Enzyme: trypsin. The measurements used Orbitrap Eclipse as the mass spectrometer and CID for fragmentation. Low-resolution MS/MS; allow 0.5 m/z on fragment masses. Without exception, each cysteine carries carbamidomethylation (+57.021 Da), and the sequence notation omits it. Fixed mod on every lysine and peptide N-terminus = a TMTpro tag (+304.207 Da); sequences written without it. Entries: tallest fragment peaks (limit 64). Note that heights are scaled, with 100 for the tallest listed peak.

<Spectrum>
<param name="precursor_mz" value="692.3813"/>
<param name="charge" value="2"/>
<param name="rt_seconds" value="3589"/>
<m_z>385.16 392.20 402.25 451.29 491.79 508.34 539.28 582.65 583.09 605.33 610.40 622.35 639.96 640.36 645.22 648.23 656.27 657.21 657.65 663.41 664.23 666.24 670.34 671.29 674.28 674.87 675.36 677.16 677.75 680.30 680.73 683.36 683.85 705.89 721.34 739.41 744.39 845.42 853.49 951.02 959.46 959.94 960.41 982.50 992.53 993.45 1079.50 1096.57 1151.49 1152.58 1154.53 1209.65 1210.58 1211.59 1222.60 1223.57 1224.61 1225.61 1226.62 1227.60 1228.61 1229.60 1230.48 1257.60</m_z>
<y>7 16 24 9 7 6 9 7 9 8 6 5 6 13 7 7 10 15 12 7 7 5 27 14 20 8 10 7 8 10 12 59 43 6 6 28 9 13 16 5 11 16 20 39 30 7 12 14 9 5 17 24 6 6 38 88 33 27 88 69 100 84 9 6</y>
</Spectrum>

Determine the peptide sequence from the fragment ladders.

The precursor has m/z 692.3813 and charge 2+, which gives a neutral mass of 1382.748 Da.

The y ladder begins at 19.018 (water plus a proton) and is read from the C-terminus:
y? 402.25: +383.23 = a gap that this step does not resolve
y? 645.22: +242.97 = a gap consistent with D + Q, or E + N, or G + W, or R + S
y? 744.39: +99.17 = V
y? 845.42: +101.03 = T
y? 992.53: +147.11 = F
From the last y ion to the whole peptide (MH+): 391.23 = S with the terminal +304.21

b series, reading in from the N-terminus, initial value a proton (1.007):
b1 392.20: +391.19 = S with the terminal +304.21
b2 539.28: +147.08 = F
b3 640.36: +101.08 = T
b4 739.41: +99.05 = V
b5 853.49: +114.08 = N
b6 982.50: +129.01 = E
b7 1096.57: +114.07 = N
b8 1209.65: +113.08 = L/I
From the last b ion to the whole peptide (MH+, less water): 156.09 = R

Assigned peptide SFTVNENLR, theoretical mass 1382.748 Da. The masses do not tell L from I, so that choice is not read from the ladders.

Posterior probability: 99%
Interpreted peaks: y(3) 402.25, y(5) 645.22, y(6) 744.39, y(7) 845.42, y(8) 992.53, b(1) 392.20, b(2) 539.28, b(3) 640.36, b(4) 739.41, b(5) 853.49, b(6) 982.50, b(7) 1096.57, b(8) 1209.65, y(3)-NH3 385.16, b(3)-H2O 622.35, b(4)-H2O 721.34, b(7)-NH3 1079.50, precursor-H2O(2+) 683.36, y(8) iso1 993.45, b(8) iso1 1210.58